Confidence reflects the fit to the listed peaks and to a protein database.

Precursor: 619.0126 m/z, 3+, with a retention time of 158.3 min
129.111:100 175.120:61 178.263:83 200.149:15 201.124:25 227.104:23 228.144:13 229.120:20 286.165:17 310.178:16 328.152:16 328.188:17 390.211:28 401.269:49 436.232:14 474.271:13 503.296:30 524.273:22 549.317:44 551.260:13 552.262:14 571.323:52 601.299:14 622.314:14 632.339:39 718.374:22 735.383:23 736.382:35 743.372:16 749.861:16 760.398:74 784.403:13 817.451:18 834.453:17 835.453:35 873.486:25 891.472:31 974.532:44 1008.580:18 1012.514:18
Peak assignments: 175.120 y1 +R; 390.211 y3 +SQ; 503.296 y4 +L; 632.339 y5 +E; 760.398 y6 +Q; 873.486 y7 +I; 974.532 y8 +T; 229.120 b2 +EV; 328.188 b3 +V; 743.372 y6-17; 310.178 b3-18; 201.124 a2; 328.152 PET internal
Best candidate: EVVLPETITIQELSQR
ID confidence: near certain
Modifications: none
Precursor error: +3.3 ppm
Explained intensity: 36%
Backbone bonds with an ion: 9 of 15
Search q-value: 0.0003
Protein: Translation initiation factor IF-2 (infB, Q2KDZ5)
Residues: 334-349
Species: Rhizobium etli
Observed mass: 1854.016 Da
Order taken from the database: E1-V2, L4-I8, S14-Q15

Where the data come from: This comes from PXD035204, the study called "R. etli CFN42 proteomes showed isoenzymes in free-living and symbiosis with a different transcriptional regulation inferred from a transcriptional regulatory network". The sample material stems from Rhizobium etli CFN 42. Experimental condition: strain: CFN42; material: bacteroids from root nodules; setting: symbiosis with Phaseolus vulgaris; time: 18 days post-inoculation. The enzyme used for digestion was trypsin. Instrument: LTQ, HCD.